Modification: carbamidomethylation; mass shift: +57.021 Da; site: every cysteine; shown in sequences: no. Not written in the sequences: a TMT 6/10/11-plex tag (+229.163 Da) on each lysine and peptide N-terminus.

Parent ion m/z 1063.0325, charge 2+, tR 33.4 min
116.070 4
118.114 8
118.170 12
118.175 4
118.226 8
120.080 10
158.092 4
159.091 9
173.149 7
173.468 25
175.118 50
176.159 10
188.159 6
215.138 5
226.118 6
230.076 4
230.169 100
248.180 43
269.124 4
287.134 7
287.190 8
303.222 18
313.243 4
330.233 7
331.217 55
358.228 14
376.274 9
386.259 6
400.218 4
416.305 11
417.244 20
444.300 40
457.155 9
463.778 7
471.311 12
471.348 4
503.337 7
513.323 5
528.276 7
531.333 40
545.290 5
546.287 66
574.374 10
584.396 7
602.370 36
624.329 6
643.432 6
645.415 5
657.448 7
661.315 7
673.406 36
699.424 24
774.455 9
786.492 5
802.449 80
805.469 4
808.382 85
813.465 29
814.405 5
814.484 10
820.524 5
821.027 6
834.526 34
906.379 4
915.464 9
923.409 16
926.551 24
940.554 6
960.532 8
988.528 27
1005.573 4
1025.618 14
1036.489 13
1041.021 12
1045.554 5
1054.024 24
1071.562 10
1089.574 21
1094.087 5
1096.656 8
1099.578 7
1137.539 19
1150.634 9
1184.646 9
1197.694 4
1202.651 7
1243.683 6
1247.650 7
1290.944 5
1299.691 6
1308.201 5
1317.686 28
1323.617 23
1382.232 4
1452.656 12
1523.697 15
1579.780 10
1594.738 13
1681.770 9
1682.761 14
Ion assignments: 175.118 = y1 +R, 417.244 = y3 +LE, 546.287 = y4 +E, 661.315 = y5 +D, 808.382 = y6 +F, 923.409 = y7 +D, 1036.489 = y8 +I, 1137.539 = y9 +T, 1323.617 = y10 +W, 1452.656 = y11 +E, 1523.697 = y12 +A, 1594.738 = y13 +A, 1681.770 = y14 +S, 331.217 = b1 +T, 444.300 = b2 +L, 531.333 = b3 +S, 602.370 = b4 +A, 673.406 = b5 +A, 802.449 = b6 +E, 988.528 = b7 +W, 1089.574 = b8 +T, 1202.651 = b9 +I, 1317.686 = b10 +D, 1579.780 = b12 +FD, 158.092 = y1-NH3, 287.134 = y2-NH3, 400.218 = y3-NH3, 528.276 = y4-H2O, 906.379 = y7-NH3, 513.323 = b3-H2O, 1071.562 = b8-H2O, 1184.646 = b9-H2O, 303.222 = a1, 416.305 = a2, 503.337 = a3, 574.374 = a4, 645.415 = a5, 774.455 = a6, 960.532 = a7, 1054.024 = precursor-H2O++, 215.138 = internal TI, 120.080 = imm. F, 159.091 = imm. W, 230.169 = whole tag, 1682.761 = y14 M+1
Top candidate: TLSAAEWTIDFDELER, 0.99
Modified residues: only the fixed ones
Formula: C92[13C]4H146N21[15N]O32
Calculated monoisotopic mass: 2124.0578 Da
Error: -3.5 ppm
Intensity explained: 66%
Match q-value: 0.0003
Protein match: Aminotransferase-like protein (CTHT_0001820, G0RZ61)
Position in protein: 176-191
Measured neutral mass: 2124.050 Da
Stretches of unproven order: L14-E15

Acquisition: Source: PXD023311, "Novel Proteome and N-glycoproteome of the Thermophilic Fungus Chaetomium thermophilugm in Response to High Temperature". In terms of species, the sample is from Thermochaetoides thermophila. The peptides come from proteins digested with trypsin. The instrument was Q Exactive Plus, and the fragmentation method was HCD.